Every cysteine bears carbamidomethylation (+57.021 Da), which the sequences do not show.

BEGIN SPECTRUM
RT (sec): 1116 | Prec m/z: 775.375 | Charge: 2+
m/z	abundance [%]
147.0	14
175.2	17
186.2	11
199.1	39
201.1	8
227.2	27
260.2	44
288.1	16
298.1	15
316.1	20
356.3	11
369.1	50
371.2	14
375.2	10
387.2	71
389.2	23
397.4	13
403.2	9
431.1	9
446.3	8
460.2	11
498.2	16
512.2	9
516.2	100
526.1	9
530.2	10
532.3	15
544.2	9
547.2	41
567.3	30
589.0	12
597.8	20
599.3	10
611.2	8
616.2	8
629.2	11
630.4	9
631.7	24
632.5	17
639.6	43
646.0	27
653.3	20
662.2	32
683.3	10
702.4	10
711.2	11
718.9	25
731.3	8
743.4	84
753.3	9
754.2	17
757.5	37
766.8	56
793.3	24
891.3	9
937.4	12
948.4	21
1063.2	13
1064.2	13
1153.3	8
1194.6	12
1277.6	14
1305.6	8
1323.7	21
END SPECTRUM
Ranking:
* LLEMDGHNQDHLK | near certain, 99%
Formula: C65H104N20O22S
Calculated mass: 1548.7355 Da
Share of listed intensity explained: 33%
Cleavages seen: 11 of 12
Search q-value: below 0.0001
Source protein: Kinase suppressor of Ras 1 (KSR1, Q8IVT5)
Observed mass: 1548.735 Da
Stretches of unproven order: N8-Q9
Interpreted peaks:
y1 147.0
a2 199.1
b2 227.2
y2 260.2
b3 356.3
y3 397.4
y7^2+ 446.3
y4 512.2
y9^2+ 532.3
y10^2+ 597.8
b11^2+ 646.0
y11^2+ 662.2
b12^2+ 702.4
y12^2+ 718.9
y6 754.2
p-H2O^2+ 766.8
y7 891.3
y8 948.4
b10 1153.3
y10 1194.6
y11-H2O 1305.6
y11 1323.7

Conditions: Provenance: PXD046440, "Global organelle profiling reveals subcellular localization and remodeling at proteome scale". Organisms in this study: Homo sapiens and Human coronavirus OC43. Conditions of this sample: strain: HEK293; material: cells. enzyme=trypsin. Spectra were recorded on Orbitrap Fusion Lumos using HCD fragmentation. Expect fragment mass errors of up to 0.5 m/z.